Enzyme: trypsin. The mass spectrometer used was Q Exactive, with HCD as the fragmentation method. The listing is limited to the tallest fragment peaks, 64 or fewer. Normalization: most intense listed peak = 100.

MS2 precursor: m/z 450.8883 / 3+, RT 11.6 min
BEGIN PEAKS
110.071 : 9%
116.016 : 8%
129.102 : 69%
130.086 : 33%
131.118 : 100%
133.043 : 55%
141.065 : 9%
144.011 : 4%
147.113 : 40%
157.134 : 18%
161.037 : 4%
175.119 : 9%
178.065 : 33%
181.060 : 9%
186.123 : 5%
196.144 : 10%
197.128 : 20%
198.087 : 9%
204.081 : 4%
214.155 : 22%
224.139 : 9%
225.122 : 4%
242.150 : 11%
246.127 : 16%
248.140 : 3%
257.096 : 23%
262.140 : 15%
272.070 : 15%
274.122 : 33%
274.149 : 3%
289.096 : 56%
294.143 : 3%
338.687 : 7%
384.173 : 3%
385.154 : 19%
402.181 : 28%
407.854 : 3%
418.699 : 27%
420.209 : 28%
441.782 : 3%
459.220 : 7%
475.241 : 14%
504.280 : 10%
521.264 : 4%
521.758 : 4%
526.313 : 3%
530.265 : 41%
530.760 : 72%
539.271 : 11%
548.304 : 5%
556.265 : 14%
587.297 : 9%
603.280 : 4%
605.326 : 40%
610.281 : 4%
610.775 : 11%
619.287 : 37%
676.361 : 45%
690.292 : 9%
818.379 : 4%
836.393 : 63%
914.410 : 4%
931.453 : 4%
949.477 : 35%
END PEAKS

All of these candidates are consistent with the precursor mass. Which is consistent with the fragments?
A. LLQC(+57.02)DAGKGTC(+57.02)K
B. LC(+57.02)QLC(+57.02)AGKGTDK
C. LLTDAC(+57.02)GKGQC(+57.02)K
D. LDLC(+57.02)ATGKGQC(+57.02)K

Which one? B, LC(+57.02)QLC(+57.02)AGKGTDK. b and y ions matched in the spectrum: 4 for A, 16 for B, 2 for C and 2 for D.

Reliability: very strong, 99%
Labelled peaks: 530.760 -> y10-NH3 2+, 129.102 -> y1-H2O, 836.393 -> y8, 289.096 -> int(C(+57.02)Q), 133.043 -> imm(C(cam)), 676.361 -> y7, 530.265 -> y10-H2O 2+, 147.113 -> y1, 605.326 -> y6, 619.287 -> y11 2+, 949.477 -> y9, 130.086 -> y1-NH3, 274.122 -> b2, 420.209 -> y4, 402.181 -> b3, 418.699 -> y8 2+, 214.155 -> int(QL-CO), 385.154 -> b3-NH3, 246.127 -> a2, 262.140 -> y2, 475.241 -> y9 2+, 539.271 -> y10 2+, 610.775 -> y11-NH3 2+, 242.150 -> int(QL), 338.687 -> y7 2+, 548.304 -> y5, 186.123 -> int(GK), 610.281 -> y11-H2O 2+, 818.379 -> y8-H2O, 931.453 -> b8, 384.173 -> b3-H2O